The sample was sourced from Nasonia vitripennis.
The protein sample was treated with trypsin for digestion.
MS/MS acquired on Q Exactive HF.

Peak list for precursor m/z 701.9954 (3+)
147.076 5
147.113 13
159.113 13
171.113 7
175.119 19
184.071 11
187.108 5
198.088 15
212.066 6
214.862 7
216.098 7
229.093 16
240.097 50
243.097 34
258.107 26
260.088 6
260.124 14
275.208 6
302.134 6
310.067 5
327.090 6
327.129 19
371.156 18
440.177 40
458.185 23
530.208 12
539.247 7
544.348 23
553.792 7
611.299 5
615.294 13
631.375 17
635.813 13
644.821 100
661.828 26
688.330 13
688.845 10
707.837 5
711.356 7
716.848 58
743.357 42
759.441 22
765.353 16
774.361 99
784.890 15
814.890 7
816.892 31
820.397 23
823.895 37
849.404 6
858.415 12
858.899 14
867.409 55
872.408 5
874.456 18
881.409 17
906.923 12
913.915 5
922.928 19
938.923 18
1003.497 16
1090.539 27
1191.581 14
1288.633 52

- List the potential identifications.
  * (+42.01)-AEQSVDGSPTSEDQSPTAKK [0.99]

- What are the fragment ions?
  644.821 y12^2+, 774.361 y15^2+, 716.848 y14^2+, 867.409 y17^2+, 1288.633 y12, 240.097 internal EQ-18, 440.177 b4-18, 823.895 y16^2+, 243.097 b2, 1090.539 y10, 258.107 internal EQ, 458.185 b4, 544.348 y5, 759.441 y7, 922.928 y18-17^2+, 371.156 b3, 874.456 y8, 631.375 y6, 1003.497 y9, 765.353 y15-18^2+, 198.088 internal QS-18, 1191.581 y11, 858.899 y17-17^2+, 688.330 y13^2+, 147.113 y1, 635.813 y12-18^2+, 159.113 internal SV-28, 858.415 y17-18^2+, 530.208 internal PTSED, 216.098 internal QS, 539.247 b5-18, 814.890 y16-18^2+, 275.208 y2, 260.088 internal DGS, 302.134 internal SVD, 187.108 internal SV, 707.837 y14-18^2+

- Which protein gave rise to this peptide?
  m7GpppX diphosphatase (100121865, A0A7M7GFC5), residues 2 to 21.

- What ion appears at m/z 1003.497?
  The m/z 1003.497 peak is y9, meaning the last 9 residues (EDQSPTAKK), charge 1+.